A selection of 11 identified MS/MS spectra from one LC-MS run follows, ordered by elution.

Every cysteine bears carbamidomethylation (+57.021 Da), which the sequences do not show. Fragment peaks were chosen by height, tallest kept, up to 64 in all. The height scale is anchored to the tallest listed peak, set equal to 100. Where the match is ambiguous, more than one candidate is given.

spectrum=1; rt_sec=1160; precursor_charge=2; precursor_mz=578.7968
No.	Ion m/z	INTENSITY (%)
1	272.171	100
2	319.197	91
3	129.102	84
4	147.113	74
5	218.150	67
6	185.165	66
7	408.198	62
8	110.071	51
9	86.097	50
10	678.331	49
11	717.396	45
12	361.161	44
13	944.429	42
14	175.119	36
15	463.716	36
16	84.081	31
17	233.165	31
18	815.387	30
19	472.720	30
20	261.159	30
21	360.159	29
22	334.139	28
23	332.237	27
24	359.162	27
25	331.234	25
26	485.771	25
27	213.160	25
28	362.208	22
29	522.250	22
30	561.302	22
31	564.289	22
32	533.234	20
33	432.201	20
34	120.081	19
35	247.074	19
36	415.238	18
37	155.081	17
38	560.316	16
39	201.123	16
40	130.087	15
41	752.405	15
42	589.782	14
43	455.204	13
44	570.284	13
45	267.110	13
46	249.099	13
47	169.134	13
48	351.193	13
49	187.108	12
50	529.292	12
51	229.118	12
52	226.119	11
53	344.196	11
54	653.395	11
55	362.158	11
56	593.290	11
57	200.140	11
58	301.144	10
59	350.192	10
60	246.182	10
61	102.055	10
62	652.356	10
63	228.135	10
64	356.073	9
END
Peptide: LVEHNFQNR (99%)
Formula: C50H77N17O15; Theoretical neutral mass: 1155.5785 Da; Explained intensity: 32%; Residues the ladder does not order: F6-N8
Ion assignments:
y1: 175.119
y4: 564.289
y5: 678.331
y6: 815.387
y6++: 408.198
y7: 944.429
y7++: 472.720
y8++: 522.250
b2: 213.160
y7-H2O++: 463.716
a2: 185.165
parent-NH3++: 570.284
imm L/I: 86.097
imm E: 102.055
imm H: 110.071
imm F: 120.081

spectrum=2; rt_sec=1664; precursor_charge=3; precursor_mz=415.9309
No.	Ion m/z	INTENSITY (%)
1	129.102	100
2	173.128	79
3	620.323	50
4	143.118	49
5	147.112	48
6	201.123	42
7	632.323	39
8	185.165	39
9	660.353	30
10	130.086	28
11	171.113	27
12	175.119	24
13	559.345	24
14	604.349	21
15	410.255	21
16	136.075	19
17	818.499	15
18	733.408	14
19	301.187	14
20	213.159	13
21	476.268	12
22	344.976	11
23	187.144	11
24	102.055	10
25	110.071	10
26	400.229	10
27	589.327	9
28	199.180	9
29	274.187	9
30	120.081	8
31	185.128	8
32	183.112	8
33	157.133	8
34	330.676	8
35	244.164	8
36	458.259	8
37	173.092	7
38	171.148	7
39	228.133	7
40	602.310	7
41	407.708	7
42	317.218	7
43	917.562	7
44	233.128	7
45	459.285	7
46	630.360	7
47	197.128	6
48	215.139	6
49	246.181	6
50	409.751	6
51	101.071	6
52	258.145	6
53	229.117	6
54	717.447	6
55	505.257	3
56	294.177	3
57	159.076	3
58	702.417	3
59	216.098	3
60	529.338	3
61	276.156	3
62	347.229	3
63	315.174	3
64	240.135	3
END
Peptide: KSLVTIKETVK (99%)
Formula: C56H104N14O17; Theoretical neutral mass: 1244.7704 Da; Explained intensity: 31%; Residues the ladder does not order: S2-L3, I6-K7
Ion assignments:
y1: 147.112
y2: 246.181
y3: 347.229
y4: 476.268
y6: 717.447
y7: 818.499
y7++: 409.751
y8: 917.562
y8++: 459.285
y10++: 559.345
b5: 529.338
y1-H2O: 129.102
y1-NH3: 130.086
y4-H2O: 458.259
y5-NH3++: 294.177
parent-NH3+++: 410.255
imm E: 102.055

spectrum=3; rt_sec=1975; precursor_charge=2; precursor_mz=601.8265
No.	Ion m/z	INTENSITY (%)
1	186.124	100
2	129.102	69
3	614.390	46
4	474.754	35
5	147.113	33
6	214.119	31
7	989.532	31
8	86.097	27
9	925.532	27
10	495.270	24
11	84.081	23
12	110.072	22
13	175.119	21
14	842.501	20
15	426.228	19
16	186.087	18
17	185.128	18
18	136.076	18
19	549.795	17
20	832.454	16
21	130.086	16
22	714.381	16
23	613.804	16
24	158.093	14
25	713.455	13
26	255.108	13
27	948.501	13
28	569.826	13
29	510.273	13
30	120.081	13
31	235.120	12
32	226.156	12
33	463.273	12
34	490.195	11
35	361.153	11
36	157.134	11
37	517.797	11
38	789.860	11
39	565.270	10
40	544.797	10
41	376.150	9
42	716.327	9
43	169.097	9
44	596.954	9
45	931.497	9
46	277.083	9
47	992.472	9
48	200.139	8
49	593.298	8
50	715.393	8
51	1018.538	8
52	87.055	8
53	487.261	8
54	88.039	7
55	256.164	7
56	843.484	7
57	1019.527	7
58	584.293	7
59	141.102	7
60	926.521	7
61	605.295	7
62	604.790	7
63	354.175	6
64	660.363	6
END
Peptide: NVM[Oxidation]EVPKLEK (99%)
Formula: C52H91N13O17S; Theoretical neutral mass: 1201.6377 Da; Explained intensity: 50%; Residues the ladder does not order: N1-V2, P6-E9
Ion assignments:
y1: 147.113
y5: 614.390
y6: 713.455
y7: 842.501
y8: 989.532
y8++: 495.270
b2: 214.119
b3: 361.153
b4: 490.195
y1-H2O: 129.102
y1-NH3: 130.086
y8-CH4SO: 925.532
y8-CH4SO++: 463.273
a1: 87.055
a2: 186.124
parent-CH4SO++: 569.826
VM[Oxidation]E internal: 376.150
imm K-NH3: 84.081
imm L/I: 86.097

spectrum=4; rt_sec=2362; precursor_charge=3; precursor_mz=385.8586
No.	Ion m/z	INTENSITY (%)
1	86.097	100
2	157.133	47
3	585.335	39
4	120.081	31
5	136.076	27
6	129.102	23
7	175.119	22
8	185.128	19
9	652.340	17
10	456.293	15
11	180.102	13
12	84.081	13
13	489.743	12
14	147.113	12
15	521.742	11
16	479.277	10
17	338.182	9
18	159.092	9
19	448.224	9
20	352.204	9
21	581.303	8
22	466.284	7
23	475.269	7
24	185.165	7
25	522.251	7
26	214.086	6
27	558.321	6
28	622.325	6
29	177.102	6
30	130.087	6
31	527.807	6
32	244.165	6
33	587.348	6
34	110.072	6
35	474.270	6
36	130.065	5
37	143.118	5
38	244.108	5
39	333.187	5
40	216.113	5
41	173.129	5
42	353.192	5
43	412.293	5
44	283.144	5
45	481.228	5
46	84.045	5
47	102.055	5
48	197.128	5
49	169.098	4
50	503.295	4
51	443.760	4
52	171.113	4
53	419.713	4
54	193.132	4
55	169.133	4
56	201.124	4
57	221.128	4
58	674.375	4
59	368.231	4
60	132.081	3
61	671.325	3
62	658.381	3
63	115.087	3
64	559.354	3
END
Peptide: IM[Oxidation]GWADKYR (99%)
Formula: C52H78N14O14S; Theoretical neutral mass: 1154.5543 Da; Explained intensity: 37%; Residues the ladder does not order: D6-K7
Ion assignments:
y1: 175.119
y2: 338.182
y4: 581.303
y5: 652.340
y6++: 419.713
y7++: 448.224
y8++: 521.742
y8-CH4SO++: 489.743
b2-CH4SO: 197.128
imm K-NH3: 84.081
imm L/I: 86.097
imm Y: 136.076
imm W: 159.092

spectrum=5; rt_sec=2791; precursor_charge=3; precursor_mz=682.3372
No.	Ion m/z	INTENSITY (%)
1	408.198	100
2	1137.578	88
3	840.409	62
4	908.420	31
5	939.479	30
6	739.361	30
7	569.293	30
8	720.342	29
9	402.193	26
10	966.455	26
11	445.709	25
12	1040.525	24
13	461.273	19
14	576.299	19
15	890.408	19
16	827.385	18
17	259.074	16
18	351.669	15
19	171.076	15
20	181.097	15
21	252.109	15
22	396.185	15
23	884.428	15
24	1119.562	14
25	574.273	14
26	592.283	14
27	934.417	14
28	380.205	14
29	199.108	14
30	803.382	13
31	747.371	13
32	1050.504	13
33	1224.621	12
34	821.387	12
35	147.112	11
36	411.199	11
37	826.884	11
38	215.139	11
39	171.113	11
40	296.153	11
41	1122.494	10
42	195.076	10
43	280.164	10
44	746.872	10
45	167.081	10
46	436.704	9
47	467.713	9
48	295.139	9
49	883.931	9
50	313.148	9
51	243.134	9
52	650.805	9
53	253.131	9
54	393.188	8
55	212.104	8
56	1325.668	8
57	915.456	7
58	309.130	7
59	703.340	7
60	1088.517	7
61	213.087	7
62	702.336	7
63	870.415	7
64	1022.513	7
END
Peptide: HNGVPSQTSPTVTYDSNLK (99%)
Formula: C87H137N25O32; Theoretical neutral mass: 2043.9861 Da; Explained intensity: 73%; Residues the ladder does not order: H1-N2, S16-L18
Ion assignments:
y1: 147.112
y4: 461.273
y5: 576.299
y6: 739.361
y7: 840.409
y8: 939.479
y9: 1040.525
y10: 1137.578
y10++: 569.293
y11: 1224.621
y12: 1325.668
b2: 252.109
b3: 309.130
b4: 408.198
b5++: 253.131
b6: 592.283
b7: 720.342
b8: 821.387
b8++: 411.199
b9: 908.420
y9-H2O: 1022.513
y10-H2O: 1119.562
b6-H2O: 574.273
b7-H2O: 702.336
b7-H2O++: 351.669
b8-H2O: 803.382
b8-H2O++: 402.193
b9-H2O: 890.408
b9-H2O++: 445.709
b11-H2O: 1088.517
b16-H2O++: 827.385
a4: 380.205
PT-CO internal: 171.113
PT-H2O internal: 181.097
PT internal: 199.108
PSQ-H2O internal: 295.139
PSQ internal: 313.148

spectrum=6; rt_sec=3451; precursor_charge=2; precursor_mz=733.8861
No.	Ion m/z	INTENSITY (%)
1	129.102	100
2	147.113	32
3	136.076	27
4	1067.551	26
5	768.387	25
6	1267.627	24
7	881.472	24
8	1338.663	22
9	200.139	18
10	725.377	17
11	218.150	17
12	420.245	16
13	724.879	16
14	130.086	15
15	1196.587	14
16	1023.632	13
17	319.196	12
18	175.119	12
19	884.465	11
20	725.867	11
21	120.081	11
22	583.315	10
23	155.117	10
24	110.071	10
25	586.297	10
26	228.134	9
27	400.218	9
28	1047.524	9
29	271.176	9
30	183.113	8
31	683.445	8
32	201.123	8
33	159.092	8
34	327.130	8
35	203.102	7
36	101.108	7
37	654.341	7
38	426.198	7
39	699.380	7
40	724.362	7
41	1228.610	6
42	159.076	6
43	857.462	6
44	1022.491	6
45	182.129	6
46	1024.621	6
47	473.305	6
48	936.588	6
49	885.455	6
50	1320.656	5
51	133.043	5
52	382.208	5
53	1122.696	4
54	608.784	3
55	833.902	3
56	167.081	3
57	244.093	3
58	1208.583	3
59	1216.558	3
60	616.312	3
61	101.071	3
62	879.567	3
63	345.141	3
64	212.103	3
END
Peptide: KAAEWLNAYTTAK (99%)
Formula: C67H103N17O20; Theoretical neutral mass: 1465.7565 Da; Explained intensity: 73%; Residues the ladder does not order: none
Ion assignments:
y1: 147.113
y2: 218.150
y3: 319.196
y4: 420.245
y6: 654.341
y7: 768.387
y8: 881.472
y9: 1067.551
y10: 1196.587
y11: 1267.627
y12: 1338.663
b2: 200.139
b3: 271.176
b4: 400.218
b5: 586.297
b6: 699.380
b8: 884.465
b9: 1047.524
b12: 1320.656
y1-H2O: 129.102
y1-NH3: 130.086
y2-NH3: 201.123
b2-H2O: 182.129
b2-NH3: 183.113
b4-H2O: 382.208
b11-H2O++: 616.312
a1: 101.108
parent-H2O++: 724.879
parent-NH3++: 725.377
TT internal: 203.102
LN internal: 228.134
imm Y: 136.076
imm W: 159.092

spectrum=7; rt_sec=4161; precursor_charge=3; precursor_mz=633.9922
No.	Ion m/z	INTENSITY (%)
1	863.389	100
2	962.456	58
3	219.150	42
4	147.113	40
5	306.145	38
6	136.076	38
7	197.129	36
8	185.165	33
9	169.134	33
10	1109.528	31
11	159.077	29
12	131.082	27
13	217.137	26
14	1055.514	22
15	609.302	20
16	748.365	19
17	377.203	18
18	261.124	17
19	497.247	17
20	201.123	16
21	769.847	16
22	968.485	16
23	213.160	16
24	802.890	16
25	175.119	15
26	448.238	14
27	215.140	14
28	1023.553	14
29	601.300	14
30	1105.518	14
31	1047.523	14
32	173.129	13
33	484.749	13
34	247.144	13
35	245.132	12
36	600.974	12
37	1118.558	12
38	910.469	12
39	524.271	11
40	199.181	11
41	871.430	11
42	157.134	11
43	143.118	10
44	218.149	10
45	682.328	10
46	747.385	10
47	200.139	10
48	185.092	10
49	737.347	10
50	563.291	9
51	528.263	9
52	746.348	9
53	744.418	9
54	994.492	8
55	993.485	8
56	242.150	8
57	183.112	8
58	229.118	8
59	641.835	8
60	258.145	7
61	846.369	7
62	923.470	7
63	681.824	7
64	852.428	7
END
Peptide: VPVIETGVGNCHIYVDK (90%)
Formula: C84H134N22O26S; Theoretical neutral mass: 1898.9560 Da; Explained intensity: 25%; Residues the ladder does not order: T6-V8, G9-I13, Y14-D16
Ion assignments:
y1: 147.113
y4: 524.271
y9: 1105.518
y12++: 681.824
y13++: 746.348
y14++: 802.890
y15++: 852.428
y16+++: 600.974
b2: 197.129
y13-H2O++: 737.347
b11-NH3: 1109.528
a2: 169.134
TGV internal: 258.145
imm Y: 136.076
y12++ iso1: 682.328

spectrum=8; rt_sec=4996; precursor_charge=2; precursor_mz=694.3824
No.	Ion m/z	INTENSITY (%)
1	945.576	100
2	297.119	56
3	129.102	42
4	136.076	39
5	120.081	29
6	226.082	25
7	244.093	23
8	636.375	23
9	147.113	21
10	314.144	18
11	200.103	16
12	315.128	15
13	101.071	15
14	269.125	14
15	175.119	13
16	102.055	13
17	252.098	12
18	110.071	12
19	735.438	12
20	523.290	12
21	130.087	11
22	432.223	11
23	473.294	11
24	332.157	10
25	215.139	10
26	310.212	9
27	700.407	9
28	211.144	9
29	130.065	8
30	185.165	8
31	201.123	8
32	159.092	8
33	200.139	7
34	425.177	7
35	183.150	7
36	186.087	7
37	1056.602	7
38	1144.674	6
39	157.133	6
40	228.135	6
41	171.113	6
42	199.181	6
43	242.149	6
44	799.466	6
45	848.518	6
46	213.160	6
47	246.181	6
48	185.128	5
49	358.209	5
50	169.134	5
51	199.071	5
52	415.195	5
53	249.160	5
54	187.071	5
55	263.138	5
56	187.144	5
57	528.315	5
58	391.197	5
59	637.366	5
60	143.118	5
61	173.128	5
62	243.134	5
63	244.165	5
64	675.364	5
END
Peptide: ENAQPLVLNYVK (99%)
Formula: C63H102N16O19; Theoretical neutral mass: 1386.7507 Da; Explained intensity: 70%; Residues the ladder does not order: E1-N2, N9-Y10
Ion assignments:
y1: 147.113
y2: 246.181
y4: 523.290
y5: 636.375
y6: 735.438
y7: 848.518
y8: 945.576
y8++: 473.294
y10: 1144.674
b2: 244.093
b3: 315.128
y1-H2O: 129.102
y1-NH3: 130.087
y9-NH3: 1056.602
b2-H2O: 226.082
b3-H2O: 297.119
b4-H2O: 425.177
a1: 102.055
PL-CO internal: 183.150
LV-CO internal: 185.165
NA internal: 186.087
AQ internal: 200.103
LN-CO internal: 200.139
PL internal: 211.144
LV internal: 213.160
LN internal: 228.135
YV internal: 263.138
PLV internal: 310.212
NAQ internal: 314.144
LNY internal: 391.197
PLVLNY internal: 700.407
imm Q: 101.071
imm Y: 136.076

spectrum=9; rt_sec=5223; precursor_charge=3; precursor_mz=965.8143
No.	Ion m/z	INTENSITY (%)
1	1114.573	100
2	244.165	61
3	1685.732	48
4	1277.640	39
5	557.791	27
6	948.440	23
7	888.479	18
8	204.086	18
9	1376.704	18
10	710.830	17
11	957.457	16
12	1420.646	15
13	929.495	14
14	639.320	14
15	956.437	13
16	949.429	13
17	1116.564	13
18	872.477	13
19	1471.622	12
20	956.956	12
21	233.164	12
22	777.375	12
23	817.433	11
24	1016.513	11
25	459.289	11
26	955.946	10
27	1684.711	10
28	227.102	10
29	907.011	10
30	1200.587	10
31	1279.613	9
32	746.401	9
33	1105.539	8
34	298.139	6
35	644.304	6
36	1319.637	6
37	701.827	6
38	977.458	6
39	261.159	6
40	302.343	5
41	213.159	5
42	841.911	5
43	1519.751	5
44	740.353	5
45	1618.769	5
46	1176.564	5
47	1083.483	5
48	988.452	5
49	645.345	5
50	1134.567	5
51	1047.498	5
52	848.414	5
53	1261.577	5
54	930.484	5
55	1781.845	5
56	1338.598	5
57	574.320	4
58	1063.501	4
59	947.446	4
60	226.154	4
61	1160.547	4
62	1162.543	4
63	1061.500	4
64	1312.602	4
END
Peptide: AFKETAEAEGATVDVVYPEAATADAQIK (90%)
Formula: C127H199N31O46; Theoretical neutral mass: 2894.4185 Da; Explained intensity: 45%; Residues the ladder does not order: A1-E7, G10-D14, P18-E19, A25-K28
Ion assignments:
y4: 459.289
y5: 574.320
y6: 645.345
y7: 746.401
y8: 817.433
y9: 888.479
y11: 1114.573
y11++: 557.791
y12: 1277.640
y12++: 639.320
y13: 1376.704
b7: 777.375
b8: 848.414
b9: 977.458
b14: 1420.646
b14++: 710.830
b15: 1519.751
b16: 1618.769
b17: 1781.845
b13-H2O++: 644.304
b14-H2O++: 701.827
PE internal: 227.102
PEA internal: 298.139

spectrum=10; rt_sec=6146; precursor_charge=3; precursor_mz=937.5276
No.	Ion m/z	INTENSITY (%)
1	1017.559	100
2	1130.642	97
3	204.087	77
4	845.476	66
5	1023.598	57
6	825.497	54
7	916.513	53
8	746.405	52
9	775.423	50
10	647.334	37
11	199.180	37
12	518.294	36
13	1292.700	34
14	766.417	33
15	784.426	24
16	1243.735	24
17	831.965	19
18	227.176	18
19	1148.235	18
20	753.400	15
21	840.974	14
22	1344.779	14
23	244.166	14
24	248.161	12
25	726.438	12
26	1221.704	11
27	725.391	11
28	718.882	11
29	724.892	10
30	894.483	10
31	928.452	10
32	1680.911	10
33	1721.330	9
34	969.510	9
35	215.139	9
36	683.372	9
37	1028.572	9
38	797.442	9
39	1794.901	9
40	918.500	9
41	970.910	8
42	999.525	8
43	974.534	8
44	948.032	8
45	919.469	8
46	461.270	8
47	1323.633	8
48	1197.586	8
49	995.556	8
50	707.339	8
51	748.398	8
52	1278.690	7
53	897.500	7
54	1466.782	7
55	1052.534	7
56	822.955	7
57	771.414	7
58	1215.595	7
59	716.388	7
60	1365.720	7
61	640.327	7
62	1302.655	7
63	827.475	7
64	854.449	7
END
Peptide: LIGSAQRVPTPTGSTTILTAVVEGNVTK (99%)
Formula: C122H212N34O41; Theoretical neutral mass: 2809.5549 Da; Explained intensity: 72%; Residues the ladder does not order: G3-R7, P9-T10, P11-T12, G13-S14, N25-V26, T27-K28
Ion assignments:
y2: 248.161
y4: 461.270
y5: 518.294
y6: 647.334
y7: 746.405
y8: 845.476
y9: 916.513
y10: 1017.559
y11: 1130.642
y12: 1243.735
y13: 1344.779
y18++: 894.483
y26++: 1292.700
b2: 227.176
b7: 726.438
b8: 825.497
b10: 1023.598
b12: 1221.704
b14++: 683.372
b15: 1466.782
b16++: 784.426
b17: 1680.911
b17++: 840.974
b18++: 897.500
b19++: 948.032
y8-H2O: 827.475
b15-H2O++: 724.892
b15-NH3++: 725.391
b16-H2O++: 775.423
b17-H2O++: 831.965
b20-H2O++: 974.534
a2: 199.180
TI internal: 215.139

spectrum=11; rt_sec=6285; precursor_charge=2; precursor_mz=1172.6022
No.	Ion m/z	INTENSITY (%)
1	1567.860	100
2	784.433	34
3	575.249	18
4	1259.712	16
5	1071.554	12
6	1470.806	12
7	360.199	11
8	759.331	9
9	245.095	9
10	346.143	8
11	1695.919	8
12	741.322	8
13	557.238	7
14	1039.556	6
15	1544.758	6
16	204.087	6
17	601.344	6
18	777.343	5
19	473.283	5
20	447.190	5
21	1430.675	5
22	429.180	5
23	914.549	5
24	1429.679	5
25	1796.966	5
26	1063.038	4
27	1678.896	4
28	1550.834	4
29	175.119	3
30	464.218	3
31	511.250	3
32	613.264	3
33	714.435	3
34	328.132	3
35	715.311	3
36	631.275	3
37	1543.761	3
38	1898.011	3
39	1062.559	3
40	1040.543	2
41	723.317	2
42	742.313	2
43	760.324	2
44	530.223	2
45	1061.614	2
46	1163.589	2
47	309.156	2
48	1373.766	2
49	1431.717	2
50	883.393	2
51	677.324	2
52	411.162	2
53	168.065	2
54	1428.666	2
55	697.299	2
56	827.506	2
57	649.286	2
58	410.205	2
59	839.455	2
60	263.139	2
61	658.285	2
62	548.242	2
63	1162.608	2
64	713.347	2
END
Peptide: TTPM[Oxidation]TTQPPNPTFSLLQIGQR (99%)
Formula: C102H166N28O33S; Theoretical neutral mass: 2343.1893 Da; Explained intensity: 81%; Residues the ladder does not order: P3-M4, P11-T12, G19-Q20
Ion assignments:
y1: 175.119
y3: 360.199
y4: 473.283
y5: 601.344
y7: 827.506
y8: 914.549
y9: 1061.614
y11: 1259.712
y12: 1373.766
y13: 1470.806
y14: 1567.860
y14++: 784.433
y15: 1695.919
y16: 1796.966
y17: 1898.011
y19++: 1071.554
b4: 447.190
b5: 548.242
b6: 649.286
b7: 777.343
b13: 1430.675
y14-NH3: 1550.834
y15-NH3: 1678.896
y15-H2O++: 839.455
y19-CH4SO++: 1039.556
y19-H2O++: 1062.559
y19-NH3++: 1063.038
b4-H2O: 429.180
b5-H2O: 530.223
b6-H2O: 631.275
b7-CH4SO: 713.347
b7-H2O: 759.331
b7-NH3: 760.324
parent-H2O++: 1163.589
PM[Oxidation] internal: 245.095
PPN internal: 309.156
TPM[Oxidation]-H2O internal: 328.132
TPM[Oxidation] internal: 346.143
PNPT internal: 410.205
PM[Oxidation]TTQ internal: 575.249

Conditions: Digestion enzyme: trypsin.